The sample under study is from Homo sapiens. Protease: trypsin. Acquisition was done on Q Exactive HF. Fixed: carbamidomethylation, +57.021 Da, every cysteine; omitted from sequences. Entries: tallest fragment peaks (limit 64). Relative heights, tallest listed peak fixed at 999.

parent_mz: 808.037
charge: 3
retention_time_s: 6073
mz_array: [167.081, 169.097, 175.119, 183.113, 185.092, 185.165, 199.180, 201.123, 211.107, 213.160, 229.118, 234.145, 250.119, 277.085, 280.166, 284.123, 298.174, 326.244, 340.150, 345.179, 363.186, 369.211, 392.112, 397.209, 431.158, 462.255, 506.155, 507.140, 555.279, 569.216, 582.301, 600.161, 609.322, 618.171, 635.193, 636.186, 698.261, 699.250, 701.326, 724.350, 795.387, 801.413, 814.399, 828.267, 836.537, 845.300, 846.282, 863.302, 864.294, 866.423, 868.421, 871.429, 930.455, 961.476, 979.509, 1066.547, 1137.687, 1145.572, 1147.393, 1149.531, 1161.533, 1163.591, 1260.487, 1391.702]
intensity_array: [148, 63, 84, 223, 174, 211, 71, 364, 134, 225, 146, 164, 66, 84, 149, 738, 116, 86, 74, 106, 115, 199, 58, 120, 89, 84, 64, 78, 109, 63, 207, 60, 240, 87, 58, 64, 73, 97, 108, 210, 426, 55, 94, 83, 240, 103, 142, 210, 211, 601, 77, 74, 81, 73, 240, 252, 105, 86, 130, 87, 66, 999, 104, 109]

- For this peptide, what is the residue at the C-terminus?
  The residue is lysine (K).

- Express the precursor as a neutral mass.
  2421.089 Da, calculated as (m/z − 1.00728) × 3.

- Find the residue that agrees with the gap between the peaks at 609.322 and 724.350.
  Subtraction gives 115.028, which matches the residue mass of aspartate (D) (115.027).

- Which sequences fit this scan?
  EVENDEM[+15.9949]PADLPSLAADFVESK
Certainty: 99%

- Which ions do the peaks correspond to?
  {"y2": 234.145, "y3": 363.186, "y4": 462.255, "y5": 609.322, "y6": 724.350, "y7": 795.387, "y8": 866.423, "y9": 979.509, "y10": 1066.547, "y11": 1163.591, "y11++": 582.301, "y13": 1391.702, "b2": 229.118, "b7": 863.302, "y3-H2O": 345.179, "y11-H2O": 1145.572, "b2-H2O": 211.107, "b3-H2O": 340.150, "b5-H2O": 569.216, "b6-H2O": 698.261, "b6-NH3": 699.250, "b7-H2O": 845.300, "b7-NH3": 846.282, "a2": 201.123, "int PS-H2O": 167.081, "int PA": 169.097, "int PS": 185.092, "int EM[+15.9949]": 277.085, "int LPS-H2O": 280.166, "int PAD": 284.123, "int LPS": 298.174, "int PSLA": 369.211, "int DEM[+15.9949]": 392.112, "int PADL": 397.209, "int M[+15.9949]PAD": 431.158, "int NDEM[+15.9949]": 506.155, "int PSLAAD": 555.279}

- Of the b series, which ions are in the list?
  b2 and b7.

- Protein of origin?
  Albumin (ALB, P02768), residues 316 to 337.